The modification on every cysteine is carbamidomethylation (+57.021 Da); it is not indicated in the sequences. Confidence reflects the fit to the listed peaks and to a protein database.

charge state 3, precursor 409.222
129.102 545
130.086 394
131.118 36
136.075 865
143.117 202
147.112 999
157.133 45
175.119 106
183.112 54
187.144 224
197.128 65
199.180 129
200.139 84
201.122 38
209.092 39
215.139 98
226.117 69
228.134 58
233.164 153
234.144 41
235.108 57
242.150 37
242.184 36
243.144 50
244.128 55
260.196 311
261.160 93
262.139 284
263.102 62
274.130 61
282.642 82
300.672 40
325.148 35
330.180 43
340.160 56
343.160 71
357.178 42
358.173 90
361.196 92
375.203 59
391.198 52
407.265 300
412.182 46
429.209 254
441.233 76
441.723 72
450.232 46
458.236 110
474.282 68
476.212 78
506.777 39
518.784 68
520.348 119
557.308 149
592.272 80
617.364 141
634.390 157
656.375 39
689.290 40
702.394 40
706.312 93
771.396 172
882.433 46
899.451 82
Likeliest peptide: NKDAYNIFLK - very high
Modifications: none; Elemental formula: C57H88N14O16; Monoisotopic mass: 1224.6503 Da; Share of listed intensity explained: 64%; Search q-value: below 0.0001; Observed mass: 1224.644 Da
Marked peaks:
147.112: y(1)
136.075: imm Y
129.102: y(1)-H2O
130.086: y(1)-NH3
260.196: y(2)
407.265: y(3)
429.209: b(4)
634.390: y(5)
233.164: int(IF-CO)
617.364: y(5)-NH3
520.348: y(4)
706.312: b(6)
261.160: int(IF)
358.173: b(3)
200.139: int(NI-CO)
592.272: b(5)
226.117: b(2)-NH3
375.203: int(NIF)
228.134: int(NI)
235.108: int(AY)
340.160: b(3)-H2O
244.128: int(KD)
391.198: int(YNI)
243.144: b(2)
412.182: b(4)-NH3
330.180: a(3)
689.290: b(6)-NH3
242.184: y(2)-H2O
Probably mixed in: ITLQDVVSHSK (3+), giving b(2) 215.139, y(2) 234.144, y(4) 458.236, y(6) 656.375, y(7) 771.396, y(8) 899.451

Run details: The origin of the sample is Cricetulus griseus. Experimental condition: strain: CHO-K1 (monoclonal antibody producing); material: cells; medium: SFM-II; treatment: 37 °C (no shift). Proteolysis was carried out with trypsin. Spectra were recorded on Orbitrap Eclipse using HCD fragmentation.